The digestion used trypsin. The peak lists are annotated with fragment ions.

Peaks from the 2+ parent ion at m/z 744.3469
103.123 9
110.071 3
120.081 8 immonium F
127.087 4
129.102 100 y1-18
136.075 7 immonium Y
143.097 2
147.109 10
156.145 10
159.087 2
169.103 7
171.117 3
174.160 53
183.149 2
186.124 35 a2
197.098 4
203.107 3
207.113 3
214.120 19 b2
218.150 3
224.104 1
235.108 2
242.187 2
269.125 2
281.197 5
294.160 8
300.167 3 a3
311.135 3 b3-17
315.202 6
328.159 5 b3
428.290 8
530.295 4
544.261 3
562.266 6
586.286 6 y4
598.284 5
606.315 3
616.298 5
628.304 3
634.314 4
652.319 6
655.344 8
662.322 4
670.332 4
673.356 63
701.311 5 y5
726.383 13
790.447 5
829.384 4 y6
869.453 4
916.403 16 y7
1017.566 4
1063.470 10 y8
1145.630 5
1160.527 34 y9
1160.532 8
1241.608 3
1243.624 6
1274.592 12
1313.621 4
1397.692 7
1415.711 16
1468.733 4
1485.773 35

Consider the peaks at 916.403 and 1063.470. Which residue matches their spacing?
The gap is 147.067, which matches phenylalanine (F), residue mass 147.068.

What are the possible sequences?
1) NVNPFSQDYEFK (prob. 99%)

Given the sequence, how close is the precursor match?
That is an error of +4.3 ppm, since the calculated m/z is 744.3437.

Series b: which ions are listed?
b2 and b3.

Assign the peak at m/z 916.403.
mz=916.403; ion=y7; description=the last 7 residues (SQDYEFK), charge 1+